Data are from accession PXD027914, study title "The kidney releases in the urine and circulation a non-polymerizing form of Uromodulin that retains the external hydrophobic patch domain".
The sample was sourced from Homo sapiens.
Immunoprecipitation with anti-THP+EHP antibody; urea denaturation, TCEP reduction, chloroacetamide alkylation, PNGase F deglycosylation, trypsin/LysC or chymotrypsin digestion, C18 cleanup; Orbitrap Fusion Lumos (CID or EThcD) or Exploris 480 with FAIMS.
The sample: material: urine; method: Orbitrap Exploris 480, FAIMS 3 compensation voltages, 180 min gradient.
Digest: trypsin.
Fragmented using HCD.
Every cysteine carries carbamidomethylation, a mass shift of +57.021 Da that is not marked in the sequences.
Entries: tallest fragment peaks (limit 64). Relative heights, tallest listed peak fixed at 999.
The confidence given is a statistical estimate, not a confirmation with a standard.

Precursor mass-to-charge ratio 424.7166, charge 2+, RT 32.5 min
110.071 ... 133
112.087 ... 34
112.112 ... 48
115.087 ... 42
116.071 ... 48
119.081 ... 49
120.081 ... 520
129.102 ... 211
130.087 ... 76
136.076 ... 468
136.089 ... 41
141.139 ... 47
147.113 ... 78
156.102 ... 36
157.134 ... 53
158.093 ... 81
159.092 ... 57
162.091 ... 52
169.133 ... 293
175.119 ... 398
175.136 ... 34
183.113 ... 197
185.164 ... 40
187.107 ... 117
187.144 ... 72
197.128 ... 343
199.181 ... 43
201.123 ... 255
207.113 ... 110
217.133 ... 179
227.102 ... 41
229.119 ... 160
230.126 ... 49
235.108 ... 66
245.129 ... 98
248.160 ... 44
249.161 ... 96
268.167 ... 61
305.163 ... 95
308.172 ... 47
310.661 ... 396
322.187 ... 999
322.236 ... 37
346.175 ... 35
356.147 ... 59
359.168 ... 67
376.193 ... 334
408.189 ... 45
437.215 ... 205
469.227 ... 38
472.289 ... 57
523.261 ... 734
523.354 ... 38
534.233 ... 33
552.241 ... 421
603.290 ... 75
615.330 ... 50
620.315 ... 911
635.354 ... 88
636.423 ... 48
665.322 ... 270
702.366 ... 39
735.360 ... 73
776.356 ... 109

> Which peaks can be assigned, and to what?
175.119: y1 +R; 376.193: y3 +NS; 523.261: y4 +F; 620.315: y5 +P; 310.661: y5²⁺; 229.119: b2 +LD; 158.093: y1-NH3; 359.168: y3-NH3; 603.290: y5-NH3; 201.123: a2; 112.087: immonium R-NH3; 120.081: immonium F

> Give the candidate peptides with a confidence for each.
LDPFNSR
Probability: 90%
Also possible: -